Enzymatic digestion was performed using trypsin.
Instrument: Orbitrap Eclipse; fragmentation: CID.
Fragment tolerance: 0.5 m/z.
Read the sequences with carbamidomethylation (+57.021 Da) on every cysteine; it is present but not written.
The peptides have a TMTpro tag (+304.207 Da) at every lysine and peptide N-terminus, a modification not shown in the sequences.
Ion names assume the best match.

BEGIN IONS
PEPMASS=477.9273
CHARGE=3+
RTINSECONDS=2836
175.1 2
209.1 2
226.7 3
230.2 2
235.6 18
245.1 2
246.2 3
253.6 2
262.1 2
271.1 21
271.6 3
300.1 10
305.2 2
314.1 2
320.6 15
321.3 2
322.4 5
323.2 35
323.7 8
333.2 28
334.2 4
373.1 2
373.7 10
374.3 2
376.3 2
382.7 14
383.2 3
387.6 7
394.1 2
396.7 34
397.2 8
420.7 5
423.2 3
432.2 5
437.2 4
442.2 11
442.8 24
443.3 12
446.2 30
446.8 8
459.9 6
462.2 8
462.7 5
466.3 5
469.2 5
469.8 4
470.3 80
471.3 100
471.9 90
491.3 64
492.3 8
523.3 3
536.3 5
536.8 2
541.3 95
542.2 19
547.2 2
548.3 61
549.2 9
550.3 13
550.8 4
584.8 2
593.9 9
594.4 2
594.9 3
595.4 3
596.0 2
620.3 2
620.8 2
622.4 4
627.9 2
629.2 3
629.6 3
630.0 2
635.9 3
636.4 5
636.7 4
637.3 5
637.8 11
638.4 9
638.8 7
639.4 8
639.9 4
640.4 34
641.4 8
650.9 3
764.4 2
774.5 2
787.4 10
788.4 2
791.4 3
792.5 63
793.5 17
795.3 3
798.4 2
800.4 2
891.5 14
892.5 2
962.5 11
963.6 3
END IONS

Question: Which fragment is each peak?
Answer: 175.1 (y1) | 235.6 (y4^2+) | 246.2 (y2) | 271.1 (y5^2+) | 320.6 (y6^2+) | 323.2 (b4^2+) | 333.2 (y3) | 376.3 (b1) | 396.7 (b5^2+) | 442.8 (y8^2+) | 446.2 (b6^2+) | 470.3 (y4) | 471.3 (y9^2+) | 491.3 (b2) | 492.3 (b2 isotope) | 541.3 (y5) | 542.2 (y5 isotope) | 548.3 (b3) | 549.2 (b3 isotope) | 550.3 (b8^2+) | 593.9 (b9^2+) | 640.4 (y6) | 641.4 (y6 isotope) | 774.5 (b5-H2O) | 787.4 (y7) | 788.4 (y7 isotope) | 792.5 (b5) | 793.5 (b5 isotope) | 891.5 (b6) | 892.5 (b6 isotope) | 962.5 (b7) | 963.6 (b7 isotope)

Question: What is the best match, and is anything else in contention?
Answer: {"ADGPFVAHSAR": "99%"}